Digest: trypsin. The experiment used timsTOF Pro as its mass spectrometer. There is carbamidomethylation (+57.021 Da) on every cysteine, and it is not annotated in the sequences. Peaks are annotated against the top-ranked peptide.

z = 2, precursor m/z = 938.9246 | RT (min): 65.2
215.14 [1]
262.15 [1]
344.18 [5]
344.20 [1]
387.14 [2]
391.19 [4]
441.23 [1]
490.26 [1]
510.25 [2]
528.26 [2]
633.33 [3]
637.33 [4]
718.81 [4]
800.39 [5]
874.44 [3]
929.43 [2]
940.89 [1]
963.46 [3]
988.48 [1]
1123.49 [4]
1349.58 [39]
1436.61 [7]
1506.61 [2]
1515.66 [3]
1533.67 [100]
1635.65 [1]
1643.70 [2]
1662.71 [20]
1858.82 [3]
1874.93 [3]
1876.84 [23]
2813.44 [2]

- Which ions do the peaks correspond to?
  262.15 [y2]; 391.19 [y3]; 490.26 [y4]; 637.33 [y5]; 800.39 [y6]; 963.46 [y7]; 1123.49 [y8]; 1349.58 [y10]; 1436.61 [y11]; 718.81 [y11++]; 1533.67 [y12]; 1662.71 [y13]; 215.14 [b2]; 344.18 [b3]; 441.23 [b4]; 528.26 [b5]; 1515.66 [y12-H2O]; 510.25 [b5-H2O]; 1876.84 [p]

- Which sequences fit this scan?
  TLEPSPECYYFVESR, 0.99

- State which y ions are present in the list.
  y2, y3, y4, y5, y6, y7, y8, y10, y11, y12 and y13.

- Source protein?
  Sex hormone-binding globulin beta form (SHBGb, A5JUT5, Oncorhynchus mykiss), residues 25 to 39 (not unique: other genes encoding it, 1).

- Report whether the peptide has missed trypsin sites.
  No missed sites.